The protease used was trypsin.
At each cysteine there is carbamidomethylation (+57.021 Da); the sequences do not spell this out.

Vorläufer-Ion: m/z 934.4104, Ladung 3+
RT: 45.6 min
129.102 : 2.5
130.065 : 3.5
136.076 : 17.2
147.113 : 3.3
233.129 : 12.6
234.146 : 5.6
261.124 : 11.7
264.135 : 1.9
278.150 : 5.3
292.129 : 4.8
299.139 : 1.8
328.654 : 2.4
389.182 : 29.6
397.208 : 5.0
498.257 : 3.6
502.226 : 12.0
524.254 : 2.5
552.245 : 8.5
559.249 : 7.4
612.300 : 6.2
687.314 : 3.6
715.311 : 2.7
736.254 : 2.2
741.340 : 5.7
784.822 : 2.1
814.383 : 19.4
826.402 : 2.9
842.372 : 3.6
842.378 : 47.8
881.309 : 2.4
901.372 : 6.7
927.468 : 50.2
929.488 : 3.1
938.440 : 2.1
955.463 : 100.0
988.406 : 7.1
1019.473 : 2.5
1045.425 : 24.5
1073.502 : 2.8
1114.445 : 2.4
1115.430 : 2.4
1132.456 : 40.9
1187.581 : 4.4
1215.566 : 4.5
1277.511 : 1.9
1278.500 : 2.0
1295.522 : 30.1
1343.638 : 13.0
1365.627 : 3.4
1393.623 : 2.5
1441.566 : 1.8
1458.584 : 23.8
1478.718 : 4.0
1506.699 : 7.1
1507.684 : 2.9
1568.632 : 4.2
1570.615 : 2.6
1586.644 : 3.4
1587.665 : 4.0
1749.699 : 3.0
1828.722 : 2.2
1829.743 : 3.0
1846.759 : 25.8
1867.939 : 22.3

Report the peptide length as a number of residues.
It has 23 residues.

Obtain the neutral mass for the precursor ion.
Computed: 2800.209 Da. Method: (m/z − 1.00728) × 3.

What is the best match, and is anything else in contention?
1. TREDGPWIPYQYYSGSCENTYSK, 99%

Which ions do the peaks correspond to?
129.102 = y1-H2O, 136.076 = immonium Y, 147.113 = y1, 233.129 = internal PY-CO, 234.146 = y2, 261.124 = internal PY, 264.135 = internal YQ-CO, 292.129 = internal YQ, 328.654 = b6^2, 389.182 = internal PYQ, 397.208 = y3, 498.257 = y4, 502.226 = b4, 552.245 = internal PYQY, 559.249 = b5, 612.300 = y5, 715.311 = internal PYQYY, 741.340 = y6, 784.822 = y13-H2O^2, 814.383 = a7, 842.378 = b7, 901.372 = y7, 927.468 = a8, 938.440 = b8-NH3, 955.463 = b8, 988.406 = y8, 1045.425 = y9, 1114.445 = y10-H2O, 1115.430 = y10-NH3, 1132.456 = y10, 1277.511 = y11-H2O, 1278.500 = y11-NH3, 1295.522 = y11, 1343.638 = b11, 1441.566 = y12-NH3, 1458.584 = y12, 1506.699 = b12, 1568.632 = y13-H2O, 1586.644 = y13, 1749.699 = y14, 1829.743 = y15-NH3, 1846.759 = y15

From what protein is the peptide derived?
Laminin subunit gamma-1 (LAMC1, P11047), residues 166 to 188.

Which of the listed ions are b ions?
b4, b5, b6, b7, b8, b11 and b12.

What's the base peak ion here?
The peak at m/z 955.463 belongs to b8, i.e. the first 8 residues (TREDGPWI), charge 1+.

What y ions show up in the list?
y1, y2, y3, y4, y5, y6, y7, y8, y9, y10, y11, y12, y13, y14 and y15.